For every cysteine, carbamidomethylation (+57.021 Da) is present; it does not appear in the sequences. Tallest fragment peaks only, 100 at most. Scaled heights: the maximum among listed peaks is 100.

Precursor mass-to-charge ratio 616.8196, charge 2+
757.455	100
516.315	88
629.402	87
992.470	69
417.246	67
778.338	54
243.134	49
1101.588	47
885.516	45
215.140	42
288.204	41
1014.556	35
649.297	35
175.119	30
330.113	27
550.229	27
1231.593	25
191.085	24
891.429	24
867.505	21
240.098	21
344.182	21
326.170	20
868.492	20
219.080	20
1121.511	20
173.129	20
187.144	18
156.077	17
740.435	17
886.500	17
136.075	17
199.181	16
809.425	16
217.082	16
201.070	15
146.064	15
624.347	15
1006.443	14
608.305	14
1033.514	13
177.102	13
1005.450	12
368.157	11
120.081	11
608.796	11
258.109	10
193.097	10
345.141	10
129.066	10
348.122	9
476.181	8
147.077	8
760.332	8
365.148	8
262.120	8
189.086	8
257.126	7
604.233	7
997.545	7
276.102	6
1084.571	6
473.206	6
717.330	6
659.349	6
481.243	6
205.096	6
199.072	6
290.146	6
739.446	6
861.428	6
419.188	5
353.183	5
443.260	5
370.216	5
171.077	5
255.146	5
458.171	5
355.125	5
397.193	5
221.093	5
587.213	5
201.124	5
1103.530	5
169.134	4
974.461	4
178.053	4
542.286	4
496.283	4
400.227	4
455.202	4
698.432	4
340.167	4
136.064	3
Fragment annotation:
175.119: y1 +R
288.204: y2 +L
417.246: y3 +E
516.315: y4 +V
629.402: y5 +L
757.455: y6 +Q
885.516: y7 +Q
443.260: y7++
1014.556: y8 +E
1101.588: y9 +S
219.080: b2 +MS
348.122: b3 +E
476.181: b4 +Q
604.233: b5 +Q
717.330: b6 +L
739.446: y6-H2O
740.435: y6-NH3
867.505: y7-H2O
868.492: y7-NH3
1084.571: y9-NH3
542.286: y9-H2O++
201.070: b2-H2O
330.113: b3-H2O
458.171: b4-H2O
587.213: b5-NH3
191.085: a2
608.305: prec-NH3++
189.086: int. SE-CO
199.072: int. SE-H2O
215.140: int. EL-CO
217.082: int. SE
240.098: int. EQ-H2O
243.134: int. EL
257.126: int. QQ
258.109: int. EQ
345.141: int. SEQ
Peptide: MSEQQLVELR
Posterior probability: 99%
Lower-ranked matches: none
Precursor mass error: +1.3 ppm; Explained intensity: 56%; Backbone bonds with an ion: 9 of 9; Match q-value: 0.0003; Measured neutral mass: 1231.625 Da

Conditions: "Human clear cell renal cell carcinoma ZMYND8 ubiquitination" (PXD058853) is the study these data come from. Sample from Homo sapiens. Recorded for this sample: strain: HEK293T; material: cell lysate immunoprecipitate; genotype: overexpression of tagged ZMYND8, ubiquitin and SPOP. Proteolysis was carried out with trypsin. The instrument used was LTQ Orbitrap Elite. Fragments with a clear isotope pattern were recalculated as singly charged ions.